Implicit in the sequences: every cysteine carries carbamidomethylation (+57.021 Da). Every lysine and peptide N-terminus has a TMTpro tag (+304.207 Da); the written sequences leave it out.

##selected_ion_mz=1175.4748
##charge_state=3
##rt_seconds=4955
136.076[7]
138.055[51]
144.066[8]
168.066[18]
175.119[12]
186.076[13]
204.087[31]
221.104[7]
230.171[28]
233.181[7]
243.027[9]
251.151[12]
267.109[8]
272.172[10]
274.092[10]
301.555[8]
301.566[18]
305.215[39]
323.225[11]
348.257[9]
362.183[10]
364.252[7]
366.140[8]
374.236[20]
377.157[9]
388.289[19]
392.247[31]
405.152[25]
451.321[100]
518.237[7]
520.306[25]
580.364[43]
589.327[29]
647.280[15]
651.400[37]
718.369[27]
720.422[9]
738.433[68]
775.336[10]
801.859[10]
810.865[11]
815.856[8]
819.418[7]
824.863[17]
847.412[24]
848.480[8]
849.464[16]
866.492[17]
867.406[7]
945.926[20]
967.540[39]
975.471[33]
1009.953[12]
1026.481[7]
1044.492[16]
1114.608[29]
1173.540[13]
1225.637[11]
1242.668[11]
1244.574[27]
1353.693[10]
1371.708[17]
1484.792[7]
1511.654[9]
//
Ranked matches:
* SQS(+79.97)EEQS(+79.97)EAS(+79.97)S(+79.97)EHLEQFTQSAEK (confidence 95%)
Elemental formula: C121[13C]14H216N32[15N]4O65P4 | Calculated mass: 3523.4005 Da | Precursor error: +0.6 ppm | Share of listed intensity explained: 55% | Bond coverage: 12 of 22 | Protein match: Soluble lamin-associated protein of 75 kDa (Fam169a, Q5XG69) | Organism: Mus musculus
Peak identities: 251.15: internal HL | 267.11: internal EH | 305.22: intact tag | 364.25: a1 | 392.25: b1 | 451.32: y1 | 520.31: b2 | 580.36: y2 | 589.33: b3-H3PO4 | 651.40: y3 | 718.37: b4-H3PO4 | 720.42: y4-H2O | 738.43: y4 | 847.41: b5-H3PO4 | 848.48: y5-H2O | 849.46: y5-NH3 | 866.49: y5 | 967.54: y6 | 975.47: b6-H3PO4 | 1114.61: y7 | 1225.64: y8-NH3 | 1242.67: y8 | 1353.69: y9-H2O | 1371.71: y9 | 1484.79: y10

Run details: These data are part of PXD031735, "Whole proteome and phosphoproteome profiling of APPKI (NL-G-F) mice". The sample originates from Mus musculus. Recorded for this sample: material: brain. Protein digestion was performed with trypsin. Recorded with HCD fragmentation (instrument: Q Exactive HF).